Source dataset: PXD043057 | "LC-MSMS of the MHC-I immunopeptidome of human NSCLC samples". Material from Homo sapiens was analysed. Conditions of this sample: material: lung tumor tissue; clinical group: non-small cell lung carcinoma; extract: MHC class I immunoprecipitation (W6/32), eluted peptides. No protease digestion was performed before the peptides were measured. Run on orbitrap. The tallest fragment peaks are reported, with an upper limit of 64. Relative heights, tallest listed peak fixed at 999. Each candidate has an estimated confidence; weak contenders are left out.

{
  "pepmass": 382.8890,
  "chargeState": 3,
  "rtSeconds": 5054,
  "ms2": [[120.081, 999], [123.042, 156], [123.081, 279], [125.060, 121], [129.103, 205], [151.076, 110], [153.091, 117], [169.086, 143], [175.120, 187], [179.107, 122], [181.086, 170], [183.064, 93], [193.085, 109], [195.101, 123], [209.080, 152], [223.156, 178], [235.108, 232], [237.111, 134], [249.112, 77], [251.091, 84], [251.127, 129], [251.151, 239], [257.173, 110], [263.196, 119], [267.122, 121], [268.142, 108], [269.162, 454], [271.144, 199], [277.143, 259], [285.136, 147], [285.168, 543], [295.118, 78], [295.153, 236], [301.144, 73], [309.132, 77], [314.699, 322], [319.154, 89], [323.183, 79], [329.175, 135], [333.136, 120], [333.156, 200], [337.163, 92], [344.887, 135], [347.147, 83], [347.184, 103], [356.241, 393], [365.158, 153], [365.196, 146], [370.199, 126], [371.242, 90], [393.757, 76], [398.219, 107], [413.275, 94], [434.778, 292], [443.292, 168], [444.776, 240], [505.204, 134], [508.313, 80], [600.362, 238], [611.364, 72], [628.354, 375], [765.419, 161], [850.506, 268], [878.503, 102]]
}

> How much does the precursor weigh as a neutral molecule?
1145.645 Da, the result of (m/z minus 1.00728) times 3.

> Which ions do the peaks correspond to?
[(120.08, "immonium F"), (251.15, "y_2-H2O"), (257.17, "a_2"), (268.14, "b_2-NH3"), (269.16, "y_2"), (285.17, "b_2"), (356.24, "a_3"), (398.22, "internal-FHL"), (600.36, "a_5"), (628.35, "b_5"), (765.42, "b_6"), (850.51, "a_7"), (878.50, "b_7")]

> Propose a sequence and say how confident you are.
RQVPFHLHI, 0.95